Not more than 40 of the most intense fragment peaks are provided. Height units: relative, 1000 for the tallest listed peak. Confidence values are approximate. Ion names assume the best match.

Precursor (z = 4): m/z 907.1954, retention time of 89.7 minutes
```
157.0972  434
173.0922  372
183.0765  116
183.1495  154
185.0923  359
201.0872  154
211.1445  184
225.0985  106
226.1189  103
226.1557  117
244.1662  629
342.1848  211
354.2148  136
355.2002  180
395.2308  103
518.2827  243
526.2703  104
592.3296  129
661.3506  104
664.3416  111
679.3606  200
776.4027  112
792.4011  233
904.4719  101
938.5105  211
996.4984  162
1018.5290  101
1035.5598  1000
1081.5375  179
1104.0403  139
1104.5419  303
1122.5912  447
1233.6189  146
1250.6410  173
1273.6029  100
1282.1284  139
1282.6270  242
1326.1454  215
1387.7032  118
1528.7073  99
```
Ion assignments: internal-PS-CO (157.0972), a2 (173.0922), b2-H2O (183.0765), internal-PL-CO (183.1495), internal-PS (185.0923), b2 (201.0872), internal-PL (211.1445), internal-HS (225.0985), internal-PQ (226.1189), y2-H2O (226.1557), y2 (244.1662), internal-PLM (342.1848), y3-H2O (354.2148), y3-NH3 (355.2002), internal-PSPL (395.2308), y9++ (518.2827), internal-PSPLM (526.2703), internal-PLMIH (592.3296), internal-PPQQNV (664.3416), internal-PLMIHS (679.3606), y8 (938.5105), y17++ (996.4984), y9-NH3 (1018.5290), y9 (1035.5598), y19++ (1104.0403), y19++ isotope (1104.5419), y10 (1122.5912), y21++ (1233.6189), y11 (1250.6410), y22-NH3++ (1273.6029), y22++ (1282.1284), y22++ isotope (1282.6270), y12 (1387.7032)
Proposed peptide: EAPSPLMIHSPQMSQFQS(fo)LTHQSPPQQNVQPK
Chance of being right: 20%
Also possible: EAPSPLMIHSPQMSQFQSLT(fo)HQSPPQQNVQPK (confidence 15%)

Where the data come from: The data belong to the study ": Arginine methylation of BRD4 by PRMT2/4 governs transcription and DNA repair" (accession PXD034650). The sample was taken from Homo sapiens. Sample details: strain: HEK293T; material: Myc-BRD4 immunoprecipitate gel band; genotype: overexpression of Myc-BRD4. Protease: trypsin. Acquisition: HCD on Orbitrap Fusion Lumos.